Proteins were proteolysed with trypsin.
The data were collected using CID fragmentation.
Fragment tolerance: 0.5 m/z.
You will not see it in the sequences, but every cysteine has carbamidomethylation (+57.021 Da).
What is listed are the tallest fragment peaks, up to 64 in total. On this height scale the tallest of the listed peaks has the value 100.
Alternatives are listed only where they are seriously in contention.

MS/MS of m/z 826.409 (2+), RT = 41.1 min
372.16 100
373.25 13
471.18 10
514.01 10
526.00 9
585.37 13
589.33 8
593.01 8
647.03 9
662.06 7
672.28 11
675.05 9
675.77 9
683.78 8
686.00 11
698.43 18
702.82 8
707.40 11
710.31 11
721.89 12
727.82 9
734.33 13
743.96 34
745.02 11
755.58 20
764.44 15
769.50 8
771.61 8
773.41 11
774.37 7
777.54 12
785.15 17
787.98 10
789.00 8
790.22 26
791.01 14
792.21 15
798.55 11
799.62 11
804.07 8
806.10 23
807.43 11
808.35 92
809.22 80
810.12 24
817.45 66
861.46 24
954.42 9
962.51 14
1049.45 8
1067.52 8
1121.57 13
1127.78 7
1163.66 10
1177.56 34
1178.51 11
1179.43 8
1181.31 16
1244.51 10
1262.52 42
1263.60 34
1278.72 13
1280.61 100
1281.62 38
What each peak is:
y_4: 372.16
y_5: 471.18
y_6: 585.37
y_7: 698.43
y_8: 861.46
y_9: 962.51
y_12: 1177.56
y_13: 1278.72
y_15 2+: 755.58
b_10: 954.42
b_11: 1067.52
b_13: 1280.61
b_8-H2O: 672.28
b_11-H2O: 1049.45
b_13-H2O: 1262.52
b_7 or y_12 2+: 589.33
parent-H2O 2+: 817.45
y_4 isotope: 373.25
y_12 isotope: 1178.51
b_13-H2O isotope: 1263.60
b_13 isotope: 1281.62
Proposed peptide: AACATGGTTYLNVPAGK
Conf.: 99%
Elemental formula: C70H114N20O24S
Intensity explained: 47%
Cleavages seen: 9 of 16
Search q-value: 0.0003
Neutral mass: 1650.803 Da
Order not fixed by the main ion series: C3-A4, G6-T8, P14-K17